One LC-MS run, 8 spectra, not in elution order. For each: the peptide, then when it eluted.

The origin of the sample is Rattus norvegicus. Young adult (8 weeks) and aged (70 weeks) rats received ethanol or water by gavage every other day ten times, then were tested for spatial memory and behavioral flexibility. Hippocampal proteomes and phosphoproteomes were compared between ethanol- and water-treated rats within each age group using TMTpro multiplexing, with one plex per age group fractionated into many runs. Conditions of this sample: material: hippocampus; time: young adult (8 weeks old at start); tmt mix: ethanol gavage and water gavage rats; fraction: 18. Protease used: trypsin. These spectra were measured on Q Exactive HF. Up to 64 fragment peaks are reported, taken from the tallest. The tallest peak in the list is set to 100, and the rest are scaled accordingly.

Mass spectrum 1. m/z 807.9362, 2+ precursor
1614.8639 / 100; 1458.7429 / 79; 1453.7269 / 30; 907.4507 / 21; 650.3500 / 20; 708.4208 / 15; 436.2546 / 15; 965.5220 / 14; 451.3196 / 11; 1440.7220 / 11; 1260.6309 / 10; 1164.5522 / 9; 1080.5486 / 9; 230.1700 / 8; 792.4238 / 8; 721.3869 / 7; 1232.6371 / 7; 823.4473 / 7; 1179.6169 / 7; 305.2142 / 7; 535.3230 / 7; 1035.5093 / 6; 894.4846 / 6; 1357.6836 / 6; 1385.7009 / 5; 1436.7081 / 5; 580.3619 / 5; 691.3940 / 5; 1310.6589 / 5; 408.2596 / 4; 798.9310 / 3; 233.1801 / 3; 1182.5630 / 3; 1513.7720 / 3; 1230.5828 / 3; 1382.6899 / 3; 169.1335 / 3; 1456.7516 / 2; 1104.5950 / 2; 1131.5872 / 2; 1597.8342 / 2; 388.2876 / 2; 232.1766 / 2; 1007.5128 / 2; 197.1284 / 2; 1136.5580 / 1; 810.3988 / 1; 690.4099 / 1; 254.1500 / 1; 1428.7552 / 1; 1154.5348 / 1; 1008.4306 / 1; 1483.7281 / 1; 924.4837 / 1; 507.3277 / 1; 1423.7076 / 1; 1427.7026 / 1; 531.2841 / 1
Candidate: (+304.21)-MVDAADQEK(+304.21) [secure]
Explained peaks: 1614.8639 (precursor) | 907.4507 (b6) | 650.3500 (b3) | 708.4208 (y3) | 436.2546 (b1) | 965.5220 (y6) | 451.3196 (y1) | 1164.5522 (b8) | 1080.5486 (y7) | 792.4238 (b5) | 721.3869 (b4) | 823.4473 (y4) | 1179.6169 (y8) | 305.2142 (whole tag) | 535.3230 (b2) | 1035.5093 (b7) | 894.4846 (y5) | 580.3619 (y2) | 691.3940 (y3-17) | 408.2596 (a1) | 798.9310 (precursor-18^2+) | 1007.5128 (a7) | 1136.5580 (a8) | 690.4099 (y3-18) | 507.3277 (a2)
Retention time: 43.7 min

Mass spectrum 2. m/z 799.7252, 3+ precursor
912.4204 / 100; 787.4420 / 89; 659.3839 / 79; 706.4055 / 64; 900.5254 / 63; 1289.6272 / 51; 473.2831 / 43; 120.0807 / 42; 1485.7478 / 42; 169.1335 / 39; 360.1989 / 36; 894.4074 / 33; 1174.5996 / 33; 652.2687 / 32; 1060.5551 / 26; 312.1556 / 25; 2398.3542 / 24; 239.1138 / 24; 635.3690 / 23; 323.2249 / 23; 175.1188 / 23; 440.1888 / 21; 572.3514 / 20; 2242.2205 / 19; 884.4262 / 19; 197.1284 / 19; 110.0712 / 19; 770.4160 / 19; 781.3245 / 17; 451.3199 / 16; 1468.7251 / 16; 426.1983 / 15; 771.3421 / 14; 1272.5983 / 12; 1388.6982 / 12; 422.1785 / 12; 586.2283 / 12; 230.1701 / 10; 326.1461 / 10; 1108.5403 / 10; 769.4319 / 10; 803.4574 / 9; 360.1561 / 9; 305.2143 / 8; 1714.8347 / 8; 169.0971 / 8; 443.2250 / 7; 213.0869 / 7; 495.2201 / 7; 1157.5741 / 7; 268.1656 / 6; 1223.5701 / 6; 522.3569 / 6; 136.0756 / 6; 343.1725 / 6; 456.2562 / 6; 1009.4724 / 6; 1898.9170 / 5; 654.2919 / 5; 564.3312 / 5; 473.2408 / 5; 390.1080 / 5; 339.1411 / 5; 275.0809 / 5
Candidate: THSNPDFLPVDNC(+57.02)LQSVLGQR [secure]
Explained peaks: 912.4204 (b8) | 787.4420 (y7) | 659.3839 (y6) | 900.5254 (y8) | 1289.6272 (y11) | 473.2831 (y4) | 120.0807 (F immonium) | 1485.7478 (y13) | 169.1335 (internal PV-28) | 360.1989 (y3) | 894.4074 (b8-18) | 1174.5996 (y10) | 652.2687 (b6) | 1060.5551 (y9) | 312.1556 (internal PVD) | 239.1138 (b2) | 175.1188 (y1) | 440.1888 (b4) | 572.3514 (y5) | 884.4262 (a8) | 197.1284 (internal PV) | 110.0712 (H immonium) | 770.4160 (y7-17) | 781.3245 (b7-18) | 1468.7251 (y13-17) | 426.1983 (internal PVDN) | 1272.5983 (y11-17) | 1388.6982 (y12) | 422.1785 (b4-18) | 586.2283 (internal PVDNC(+57.02)) | 326.1461 (b3) | 1108.5403 (b10) | 769.4319 (y7-18) | 360.1561 (internal PDF) | 213.0869 (internal PD) | 1157.5741 (y10-17) | 1223.5701 (b11) | 343.1725 (y3-17) | 456.2562 (y4-17) | 1009.4724 (b9) | 473.2408 (internal PDFL) | 390.1080 (internal DNC(+57.02)) | 339.1411 (internal HSN) | 275.0809 (internal NC(+57.02))
Retention time: 76.7 min

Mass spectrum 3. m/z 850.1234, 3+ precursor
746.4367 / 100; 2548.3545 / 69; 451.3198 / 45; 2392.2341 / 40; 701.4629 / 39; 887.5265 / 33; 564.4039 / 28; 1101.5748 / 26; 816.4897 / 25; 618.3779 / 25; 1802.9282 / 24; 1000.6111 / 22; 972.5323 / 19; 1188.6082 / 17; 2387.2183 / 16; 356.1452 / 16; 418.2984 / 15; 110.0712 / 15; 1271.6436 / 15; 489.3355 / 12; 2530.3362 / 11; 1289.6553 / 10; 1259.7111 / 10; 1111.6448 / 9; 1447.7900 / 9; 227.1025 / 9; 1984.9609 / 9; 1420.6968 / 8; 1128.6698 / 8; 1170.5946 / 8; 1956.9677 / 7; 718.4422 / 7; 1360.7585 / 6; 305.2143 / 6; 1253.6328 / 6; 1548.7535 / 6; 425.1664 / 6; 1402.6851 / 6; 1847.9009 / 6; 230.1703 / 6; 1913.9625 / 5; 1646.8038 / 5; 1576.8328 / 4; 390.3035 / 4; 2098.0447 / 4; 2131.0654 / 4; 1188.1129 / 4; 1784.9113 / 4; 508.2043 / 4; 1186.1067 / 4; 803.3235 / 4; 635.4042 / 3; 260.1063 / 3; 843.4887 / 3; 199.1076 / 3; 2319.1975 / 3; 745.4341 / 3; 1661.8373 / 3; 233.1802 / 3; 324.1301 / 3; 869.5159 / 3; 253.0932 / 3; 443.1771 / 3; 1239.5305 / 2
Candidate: (+304.21)-LAEQPEESTMQLADHIK(+304.21) [secure]
Explained peaks: 746.4367 (b4) | 2548.3545 (precursor) | 451.3198 (y1) | 701.4629 (y3) | 887.5265 (y5) | 564.4039 (y2) | 1101.5748 (b7) | 816.4897 (y4) | 618.3779 (b3) | 1802.9282 (y13) | 1000.6111 (y6) | 972.5323 (b6) | 1188.6082 (b8) | 356.1452 (internal PEE) | 418.2984 (b1) | 110.0712 (H immonium) | 1271.6436 (b9-18) | 489.3355 (b2) | 1289.6553 (b9) | 1259.7111 (y8) | 1111.6448 (y7-17) | 1447.7900 (y10) | 227.1025 (internal PE) | 1984.9609 (b15) | 1420.6968 (b10) | 1128.6698 (y7) | 1170.5946 (b8-18) | 1956.9677 (a15) | 718.4422 (a4) | 1360.7585 (y9) | 305.2143 (whole tag) | 1548.7535 (b11) | 1402.6851 (b10-18) | 1847.9009 (b14) | 1913.9625 (y14-17) | 1576.8328 (y11) | 390.3035 (a1) | 2098.0447 (b16) | 2131.0654 (y16) | 1784.9113 (y13-18) | 260.1063 (internal MQ) | 843.4887 (b5) | 199.1076 (internal PE-28) | 1661.8373 (b12) | 324.1301 (internal ADH) | 869.5159 (y5-18) | 253.0932 (internal DH) | 443.1771 (internal PEES)
Retention time: 67.3 min

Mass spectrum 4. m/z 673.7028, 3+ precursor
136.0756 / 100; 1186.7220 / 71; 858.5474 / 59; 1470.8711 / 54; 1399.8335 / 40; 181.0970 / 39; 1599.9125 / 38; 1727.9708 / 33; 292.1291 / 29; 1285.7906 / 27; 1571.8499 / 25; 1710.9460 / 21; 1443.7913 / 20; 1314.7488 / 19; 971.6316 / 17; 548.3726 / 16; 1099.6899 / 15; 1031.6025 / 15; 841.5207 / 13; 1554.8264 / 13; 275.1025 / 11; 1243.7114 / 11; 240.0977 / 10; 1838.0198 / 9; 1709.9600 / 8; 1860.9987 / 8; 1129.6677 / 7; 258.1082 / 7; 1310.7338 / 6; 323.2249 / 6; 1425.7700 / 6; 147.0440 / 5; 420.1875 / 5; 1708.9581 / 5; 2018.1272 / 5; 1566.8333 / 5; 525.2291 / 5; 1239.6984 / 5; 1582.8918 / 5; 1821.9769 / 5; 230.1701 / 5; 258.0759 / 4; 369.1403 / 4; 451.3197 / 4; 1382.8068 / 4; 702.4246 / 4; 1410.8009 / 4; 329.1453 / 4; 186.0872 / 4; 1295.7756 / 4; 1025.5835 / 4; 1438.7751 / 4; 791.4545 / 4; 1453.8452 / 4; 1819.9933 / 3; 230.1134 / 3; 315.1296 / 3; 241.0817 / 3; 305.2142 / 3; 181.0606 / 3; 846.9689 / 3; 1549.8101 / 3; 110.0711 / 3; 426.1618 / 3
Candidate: YQQEANVSQLPGRPK(+304.21) [secure]
Explained peaks: 136.0756 (Y immonium) | 1186.7220 (y8) | 858.5474 (y5) | 1470.8711 (y11) | 1399.8335 (y10) | 1599.9125 (y12) | 1727.9708 (y13) | 292.1291 (b2) | 1285.7906 (y9) | 1710.9460 (y13-17) | 971.6316 (y6) | 548.3726 (y2) | 1099.6899 (y7) | 841.5207 (y5-17) | 275.1025 (b2-17) | 240.0977 (internal QE-18) | 1838.0198 (y14-18) | 1709.9600 (y13-18) | 258.1082 (internal QE) | 420.1875 (b3) | 1582.8918 (y12-17) | 451.3197 (y1) | 1382.8068 (y10-17) | 329.1453 (internal QEA) | 186.0872 (internal AN) | 791.4545 (y12-18^2+) | 1453.8452 (y11-17) | 230.1134 (internal QE-28) | 315.1296 (internal EAN) | 305.2142 (whole tag)
Retention time: 34.3 min

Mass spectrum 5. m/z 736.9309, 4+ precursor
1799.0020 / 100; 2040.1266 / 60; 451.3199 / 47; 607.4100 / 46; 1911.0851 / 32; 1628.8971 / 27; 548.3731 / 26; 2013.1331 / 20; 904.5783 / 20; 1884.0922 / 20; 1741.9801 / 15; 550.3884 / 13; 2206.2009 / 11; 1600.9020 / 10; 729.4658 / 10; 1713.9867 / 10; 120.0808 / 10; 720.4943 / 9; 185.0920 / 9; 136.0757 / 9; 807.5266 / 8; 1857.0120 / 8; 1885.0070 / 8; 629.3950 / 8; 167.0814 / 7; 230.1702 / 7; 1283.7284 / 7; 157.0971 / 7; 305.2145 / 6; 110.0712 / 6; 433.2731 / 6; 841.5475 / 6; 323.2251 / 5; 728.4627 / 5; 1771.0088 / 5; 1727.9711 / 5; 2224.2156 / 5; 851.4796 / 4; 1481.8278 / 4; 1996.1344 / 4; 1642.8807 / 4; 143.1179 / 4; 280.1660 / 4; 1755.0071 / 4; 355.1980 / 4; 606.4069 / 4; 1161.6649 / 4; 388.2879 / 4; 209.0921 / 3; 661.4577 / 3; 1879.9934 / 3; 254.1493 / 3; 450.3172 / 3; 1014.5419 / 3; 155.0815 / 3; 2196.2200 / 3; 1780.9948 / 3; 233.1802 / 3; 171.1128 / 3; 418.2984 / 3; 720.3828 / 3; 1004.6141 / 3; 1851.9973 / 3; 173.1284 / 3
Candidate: (+304.21)-STSASLYIRPTFIGIEPSLGVK(+304.21) [secure]
Explained peaks: 1799.0020 (b14) | 451.3199 (y1) | 607.4100 (y3) | 1628.8971 (b12) | 904.5783 (y6) | 1741.9801 (b13) | 550.3884 (y2) | 1600.9020 (a12) | 1713.9867 (a13) | 120.0808 (F immonium) | 720.4943 (y4) | 185.0920 (internal PS) | 136.0757 (Y immonium) | 807.5266 (y5) | 167.0814 (internal PS-18) | 1283.7284 (b9) | 157.0971 (internal GV) | 305.2145 (whole tag) | 1771.0088 (a14) | 851.4796 (b6) | 1481.8278 (b11) | 143.1179 (internal IG-28) | 355.1980 (internal PSLG) | 1014.5419 (b7) | 1780.9948 (b14-18) | 171.1128 (internal IG) | 720.3828 (b5-18)
Retention time: 87.1 min

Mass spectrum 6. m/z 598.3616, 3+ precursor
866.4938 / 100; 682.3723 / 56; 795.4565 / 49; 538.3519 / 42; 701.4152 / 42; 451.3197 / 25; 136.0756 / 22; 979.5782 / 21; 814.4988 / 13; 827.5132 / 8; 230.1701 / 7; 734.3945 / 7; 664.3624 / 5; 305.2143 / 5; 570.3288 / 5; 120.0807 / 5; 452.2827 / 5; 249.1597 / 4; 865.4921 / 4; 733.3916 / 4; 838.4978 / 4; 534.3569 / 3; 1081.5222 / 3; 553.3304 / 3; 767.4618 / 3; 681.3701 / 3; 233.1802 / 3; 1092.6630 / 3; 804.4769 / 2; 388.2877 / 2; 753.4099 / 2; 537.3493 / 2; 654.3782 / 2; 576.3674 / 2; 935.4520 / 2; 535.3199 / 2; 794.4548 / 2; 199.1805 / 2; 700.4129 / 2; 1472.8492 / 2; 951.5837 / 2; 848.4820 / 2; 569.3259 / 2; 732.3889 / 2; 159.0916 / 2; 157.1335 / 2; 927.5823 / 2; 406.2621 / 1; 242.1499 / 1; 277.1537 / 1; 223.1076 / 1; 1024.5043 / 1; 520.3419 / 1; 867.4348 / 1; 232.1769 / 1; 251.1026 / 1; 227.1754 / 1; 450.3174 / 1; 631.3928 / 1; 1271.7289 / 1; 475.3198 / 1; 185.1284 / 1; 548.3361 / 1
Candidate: (+304.21)-FTELAILYSK(+304.21) [secure]
Explained peaks: 866.4938 (b5) | 682.3723 (b3) | 795.4565 (b4) | 538.3519 (y2) | 701.4152 (y3) | 451.3197 (y1) | 136.0756 (Y immonium) | 979.5782 (b6) | 814.4988 (y4) | 664.3624 (b3-18) | 305.2143 (whole tag) | 120.0807 (F immonium) | 452.2827 (b1) | 249.1597 (internal LY-28) | 838.4978 (a5) | 553.3304 (b2) | 767.4618 (a4) | 1092.6630 (b7) | 654.3782 (a3) | 535.3199 (b2-18) | 199.1805 (internal IL-28) | 951.5837 (a6) | 848.4820 (b5-18) | 157.1335 (internal LA-28) | 927.5823 (y5) | 277.1537 (internal LY) | 223.1076 (internal YS-28) | 520.3419 (y2-18) | 251.1026 (internal YS) | 227.1754 (internal IL) | 185.1284 (internal LA)
Retention time: 92.3 min

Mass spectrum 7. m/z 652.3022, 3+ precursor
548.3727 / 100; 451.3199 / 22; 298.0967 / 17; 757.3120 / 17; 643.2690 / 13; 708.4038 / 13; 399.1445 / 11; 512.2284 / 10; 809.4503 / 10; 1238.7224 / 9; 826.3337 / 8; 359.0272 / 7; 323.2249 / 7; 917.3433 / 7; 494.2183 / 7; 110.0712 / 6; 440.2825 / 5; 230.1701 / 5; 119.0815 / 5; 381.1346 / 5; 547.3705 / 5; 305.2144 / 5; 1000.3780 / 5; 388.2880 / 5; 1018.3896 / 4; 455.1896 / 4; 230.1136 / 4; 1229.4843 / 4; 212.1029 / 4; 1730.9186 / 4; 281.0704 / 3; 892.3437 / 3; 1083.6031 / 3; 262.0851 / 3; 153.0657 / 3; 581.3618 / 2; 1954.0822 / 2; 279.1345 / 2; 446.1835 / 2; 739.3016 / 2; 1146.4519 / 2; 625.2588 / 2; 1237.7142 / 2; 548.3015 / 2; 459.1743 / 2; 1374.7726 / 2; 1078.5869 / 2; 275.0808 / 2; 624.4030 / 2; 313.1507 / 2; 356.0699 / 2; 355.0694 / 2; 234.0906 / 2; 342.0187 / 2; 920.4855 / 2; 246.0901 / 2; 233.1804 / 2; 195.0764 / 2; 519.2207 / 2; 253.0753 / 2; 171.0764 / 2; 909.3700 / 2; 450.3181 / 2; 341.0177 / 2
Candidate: C(+57.02)HTIMNC(+57.02)TQTC(+57.02)PK(+304.21) [secure]
Explained peaks: 548.3727 (y2) | 451.3199 (y1) | 298.0967 (b2) | 757.3120 (b6) | 643.2690 (b5) | 708.4038 (y3) | 399.1445 (b3) | 512.2284 (b4) | 809.4503 (y4) | 917.3433 (b7) | 494.2183 (b4-18) | 110.0712 (H immonium) | 381.1346 (b3-18) | 305.2144 (whole tag) | 1000.3780 (b8-18) | 1018.3896 (b8) | 230.1136 (internal TQ) | 1229.4843 (b10-18) | 212.1029 (internal TQ-18) | 262.0851 (internal C(+57.02)T) | 739.3016 (b6-18) | 1146.4519 (b9) | 625.2588 (b5-18) | 459.1743 (b7^2+) | 275.0808 (internal NC(+57.02)) | 234.0906 (internal C(+57.02)T-28) | 920.4855 (y5-17) | 246.0901 (internal MN)
Retention time: 28.2 min

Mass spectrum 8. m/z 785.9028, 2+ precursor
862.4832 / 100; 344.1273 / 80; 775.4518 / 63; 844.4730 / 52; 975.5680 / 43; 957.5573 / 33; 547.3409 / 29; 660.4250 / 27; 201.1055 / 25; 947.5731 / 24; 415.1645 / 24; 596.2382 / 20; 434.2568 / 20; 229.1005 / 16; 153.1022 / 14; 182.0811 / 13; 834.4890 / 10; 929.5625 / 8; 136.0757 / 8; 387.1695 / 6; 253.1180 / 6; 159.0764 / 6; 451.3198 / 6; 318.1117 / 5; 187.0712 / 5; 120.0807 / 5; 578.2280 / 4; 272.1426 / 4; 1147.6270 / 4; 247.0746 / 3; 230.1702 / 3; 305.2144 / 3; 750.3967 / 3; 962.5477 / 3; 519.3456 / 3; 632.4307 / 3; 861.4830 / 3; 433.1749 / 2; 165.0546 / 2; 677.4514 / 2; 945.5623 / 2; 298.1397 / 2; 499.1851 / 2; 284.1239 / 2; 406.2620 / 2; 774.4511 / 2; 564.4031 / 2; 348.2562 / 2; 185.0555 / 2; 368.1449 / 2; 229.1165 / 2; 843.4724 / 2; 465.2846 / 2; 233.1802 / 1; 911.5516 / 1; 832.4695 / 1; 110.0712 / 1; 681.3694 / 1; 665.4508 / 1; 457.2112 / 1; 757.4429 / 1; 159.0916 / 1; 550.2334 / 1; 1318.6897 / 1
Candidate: (+304.21)-ELLDSLPMDAY [secure]
Explained peaks: 862.4832 (b5) | 344.1273 (internal PMD) | 775.4518 (b4) | 844.4730 (b5-18) | 975.5680 (b6) | 957.5573 (b6-18) | 547.3409 (b2) | 660.4250 (b3) | 201.1055 (internal PM-28) | 947.5731 (a6) | 415.1645 (internal PMDA) | 596.2382 (y5) | 434.2568 (b1) | 229.1005 (internal PM) | 182.0811 (y1) | 834.4890 (a5) | 136.0757 (Y immonium) | 253.1180 (y2) | 159.0764 (internal DA-28) | 318.1117 (internal MDA) | 187.0712 (internal DA) | 578.2280 (y5-18) | 247.0746 (internal MD) | 305.2144 (whole tag) | 519.3456 (a2) | 632.4307 (a3) | 499.1851 (y4) | 406.2620 (a1) | 368.1449 (y3) | 229.1165 (internal LD) | 457.2112 (internal LPMD) | 757.4429 (b4-18) | 1318.6897 (b9)
Retention time: 100.1 min